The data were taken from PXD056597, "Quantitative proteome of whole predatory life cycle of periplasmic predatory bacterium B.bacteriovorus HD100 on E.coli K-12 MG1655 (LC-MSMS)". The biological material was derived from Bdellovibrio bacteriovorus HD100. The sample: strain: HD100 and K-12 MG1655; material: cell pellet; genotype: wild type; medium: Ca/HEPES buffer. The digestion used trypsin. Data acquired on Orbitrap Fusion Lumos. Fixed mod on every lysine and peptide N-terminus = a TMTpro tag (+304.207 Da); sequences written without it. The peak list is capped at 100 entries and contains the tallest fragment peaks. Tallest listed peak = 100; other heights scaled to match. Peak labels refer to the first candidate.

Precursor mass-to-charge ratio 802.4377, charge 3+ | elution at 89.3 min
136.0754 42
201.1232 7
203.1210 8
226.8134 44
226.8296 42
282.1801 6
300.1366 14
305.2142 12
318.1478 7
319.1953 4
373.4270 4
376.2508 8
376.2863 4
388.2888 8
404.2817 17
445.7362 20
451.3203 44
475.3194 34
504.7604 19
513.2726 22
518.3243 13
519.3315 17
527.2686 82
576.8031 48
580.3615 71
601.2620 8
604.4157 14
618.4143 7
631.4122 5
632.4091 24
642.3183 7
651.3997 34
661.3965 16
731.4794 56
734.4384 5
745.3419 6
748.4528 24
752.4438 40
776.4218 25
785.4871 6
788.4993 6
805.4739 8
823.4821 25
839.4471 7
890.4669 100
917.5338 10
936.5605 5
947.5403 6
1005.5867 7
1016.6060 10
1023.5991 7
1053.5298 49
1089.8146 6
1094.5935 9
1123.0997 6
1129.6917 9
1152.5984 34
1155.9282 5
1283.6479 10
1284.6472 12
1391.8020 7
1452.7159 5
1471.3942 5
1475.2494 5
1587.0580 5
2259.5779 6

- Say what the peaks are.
  451.3203: y1; 580.3615: y2; 651.3997: y3; 752.4438: y4; 823.4821: y5; 936.5605: y6; 1023.5991: y7; 376.2508: b1; 475.3194: b2; 661.3965: b3; 776.4218: b4; 890.4669: b5; 1053.5298: b6; 1152.5984: b7; 1283.6479: b8; 734.4384: y4-H2O; 805.4739: y5-H2O; 1005.5867: y7-H2O; 1452.7159: b10-NH3; 201.1232: internal-SL; 300.1366: internal-MVS-H2O; 318.1478: internal-MVS; 136.0754: imm Y; 305.2142: whole tag; 1284.6472: b8 13C

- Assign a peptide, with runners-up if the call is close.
  AVWDNYVMVSLATAEK
Confidence in the match: confident, 99%

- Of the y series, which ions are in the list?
  y1, y2, y3, y4, y5, y6 and y7.

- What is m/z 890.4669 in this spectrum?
  The signal at m/z 890.4669 corresponds to b5, namely the first 5 residues (AVWDN), charge 1+.